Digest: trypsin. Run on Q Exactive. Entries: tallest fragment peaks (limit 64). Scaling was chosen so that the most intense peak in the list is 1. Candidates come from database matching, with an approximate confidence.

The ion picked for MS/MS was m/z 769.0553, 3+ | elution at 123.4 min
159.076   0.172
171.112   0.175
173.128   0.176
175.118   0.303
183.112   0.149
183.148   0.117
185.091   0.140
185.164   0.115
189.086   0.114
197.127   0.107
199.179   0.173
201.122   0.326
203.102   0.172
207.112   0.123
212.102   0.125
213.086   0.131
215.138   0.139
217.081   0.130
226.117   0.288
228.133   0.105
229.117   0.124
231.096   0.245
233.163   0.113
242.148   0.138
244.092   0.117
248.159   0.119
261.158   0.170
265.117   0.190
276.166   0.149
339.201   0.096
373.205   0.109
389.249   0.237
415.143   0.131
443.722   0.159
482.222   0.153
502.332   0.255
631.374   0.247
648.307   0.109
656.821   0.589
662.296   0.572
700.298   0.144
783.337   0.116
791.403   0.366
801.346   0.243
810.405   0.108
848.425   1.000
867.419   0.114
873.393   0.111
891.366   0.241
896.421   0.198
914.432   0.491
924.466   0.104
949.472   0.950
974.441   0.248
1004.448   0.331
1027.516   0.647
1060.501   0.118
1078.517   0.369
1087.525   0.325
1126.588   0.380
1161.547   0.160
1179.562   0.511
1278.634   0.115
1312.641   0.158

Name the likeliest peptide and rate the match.
SAQFEHTLLVTETGC(cam)EILTR (prob. 0.99)

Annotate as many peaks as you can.
b2 159.076
internal VT-CO 173.128
y1 175.118
internal VT-H2O 183.112
internal TL-H2O 197.127
internal VT 201.122
internal TE-CO 203.102
internal TE-H2O 213.086
internal TL 215.138
internal TE 231.096
y2 276.166
y3 389.249
y4 502.332
y5 631.374
b6 700.298
b7-H2O 783.337
y6 791.403
b7 801.346
y7 848.425
b8-H2O 896.421
b8 914.432
y8 949.472
b9 1027.516
y9-H2O 1060.501
y9 1078.517
b10 1126.588
y10-H2O 1161.547
y10 1179.562
y11 1278.634

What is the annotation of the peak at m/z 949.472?
The signal at m/z 949.472 is annotated y8: the last 8 residues (TGCEILTR), charge 1+.

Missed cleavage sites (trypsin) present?
No site was missed.